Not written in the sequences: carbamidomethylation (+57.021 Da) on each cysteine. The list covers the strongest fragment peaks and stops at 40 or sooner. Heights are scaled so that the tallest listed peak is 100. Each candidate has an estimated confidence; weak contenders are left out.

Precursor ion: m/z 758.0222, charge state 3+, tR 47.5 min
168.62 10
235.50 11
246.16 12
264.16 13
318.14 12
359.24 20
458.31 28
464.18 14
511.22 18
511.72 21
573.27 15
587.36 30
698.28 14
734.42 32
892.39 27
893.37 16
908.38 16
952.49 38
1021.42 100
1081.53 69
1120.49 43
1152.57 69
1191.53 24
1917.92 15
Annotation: 246.16 -> y2 | 359.24 -> y3 | 458.31 -> y4 | 587.36 -> y5 | 734.42 -> y6 | 952.49 -> y7 | 1081.53 -> y8 | 1152.57 -> y9 | 573.27 -> b5 | 892.39 -> b8 | 1021.42 -> b9 | 511.22 -> b9++ | 1120.49 -> b10 | 1191.53 -> b11 | 511.72 -> b9++ 13C
Candidate: TARDEGFDEVAEW(+31.99)FEVLAR
ID confidence: 90%
Close rivals: none close
Modifications: dioxidation on W13 | Formula: C100H146N26O35 | Share of listed intensity explained: 82% | Organism: Ferrimicrobium acidiphilum | Measured neutral mass: 2271.045 Da

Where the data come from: This one is from Ferrimicrobium acidiphilum DSM 19497. The digest was prepared with trypsin. Fragmentation was carried out by HCD, with Orbitrap Fusion as the instrument.